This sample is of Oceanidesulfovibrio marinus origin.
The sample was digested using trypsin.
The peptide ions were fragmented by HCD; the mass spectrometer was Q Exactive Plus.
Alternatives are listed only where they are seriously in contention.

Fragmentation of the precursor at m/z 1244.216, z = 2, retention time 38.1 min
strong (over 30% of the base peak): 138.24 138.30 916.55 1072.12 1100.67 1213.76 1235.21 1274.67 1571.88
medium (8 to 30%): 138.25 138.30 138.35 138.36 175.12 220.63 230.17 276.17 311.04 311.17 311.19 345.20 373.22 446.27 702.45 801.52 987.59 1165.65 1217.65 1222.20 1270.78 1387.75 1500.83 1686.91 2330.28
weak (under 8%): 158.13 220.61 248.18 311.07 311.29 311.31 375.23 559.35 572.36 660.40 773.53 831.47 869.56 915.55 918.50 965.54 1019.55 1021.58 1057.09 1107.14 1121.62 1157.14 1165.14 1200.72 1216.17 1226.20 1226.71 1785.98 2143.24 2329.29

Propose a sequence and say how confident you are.
1. (tmt)-DK(tmt)VDAIIGPTTSGNTLAVTR (prob. 99%)

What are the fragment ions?
y1 (175.12), y2 (276.17), y3 (375.23), y4 (446.27), y5 (559.35), y6 (660.40), y8 (831.47), y9 (918.50), y10 (1019.55), y12 (1217.65), y13 (1274.67), y14 (1387.75), y15 (1500.83), y16 (1571.88), y17 (1686.91), y18 (1785.98), y19 (2143.24), y19++ (1072.12), b1 (345.20), b2 (702.45), b3 (801.52), b4 (916.55), b5 (987.59), b6 (1100.67), b7 (1213.76), b8 (1270.78), b16++ (1021.58), b17++ (1057.09), b19++ (1157.14), a3 (773.53), prec-H2O++ (1235.21), internal-K(tmt)VD (572.36), cleaved tag (230.17)